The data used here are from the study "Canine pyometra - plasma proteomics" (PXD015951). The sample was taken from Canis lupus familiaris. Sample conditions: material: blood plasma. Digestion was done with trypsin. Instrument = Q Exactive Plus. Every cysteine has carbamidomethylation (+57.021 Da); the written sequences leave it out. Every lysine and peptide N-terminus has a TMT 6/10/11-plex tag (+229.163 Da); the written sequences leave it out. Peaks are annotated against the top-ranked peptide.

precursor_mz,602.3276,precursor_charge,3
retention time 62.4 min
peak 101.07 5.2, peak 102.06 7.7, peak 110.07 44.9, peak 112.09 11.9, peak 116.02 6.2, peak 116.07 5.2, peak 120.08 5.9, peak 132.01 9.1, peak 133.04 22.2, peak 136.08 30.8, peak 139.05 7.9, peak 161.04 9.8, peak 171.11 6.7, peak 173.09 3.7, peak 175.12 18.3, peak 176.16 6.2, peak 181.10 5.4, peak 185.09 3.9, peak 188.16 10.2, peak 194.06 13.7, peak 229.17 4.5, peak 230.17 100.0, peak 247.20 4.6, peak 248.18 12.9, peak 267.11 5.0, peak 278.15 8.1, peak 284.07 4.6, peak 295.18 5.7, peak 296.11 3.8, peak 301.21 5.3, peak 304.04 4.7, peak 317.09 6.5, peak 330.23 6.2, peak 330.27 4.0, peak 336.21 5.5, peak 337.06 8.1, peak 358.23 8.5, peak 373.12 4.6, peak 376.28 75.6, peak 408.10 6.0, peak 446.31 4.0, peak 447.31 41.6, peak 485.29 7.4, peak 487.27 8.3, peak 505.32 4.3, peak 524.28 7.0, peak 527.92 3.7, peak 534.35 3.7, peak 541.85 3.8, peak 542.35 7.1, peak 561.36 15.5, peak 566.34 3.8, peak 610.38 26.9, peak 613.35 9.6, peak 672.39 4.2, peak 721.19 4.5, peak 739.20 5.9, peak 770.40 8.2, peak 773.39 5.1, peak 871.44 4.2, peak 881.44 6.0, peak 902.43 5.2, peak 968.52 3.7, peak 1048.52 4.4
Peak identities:
* 376.28 = y1 +K
* 561.36 = y3 +GQ
* 485.29 = b3 +PSA
* 613.35 = b4 +Q
* 773.39 = b5 +C
* 902.43 = b6 +E
* 672.39 = y4-NH3
* 101.07 = imm(Q)
* 102.06 = imm(E)
* 133.04 = imm(C(cam))
* 230.17 = whole tag
Peptide: PSAQCETLQGQK (secure)
Modifications: only the fixed ones
Elemental formula: C70[13C]8H131N19[15N]2O25S
Precursor mass error: +3.0 ppm
Share of listed intensity explained: 36%
Precursor neutral mass: 1803.961 Da
Residues whose order the peaks leave open: P1-A3, T7-Q9, G10-Q11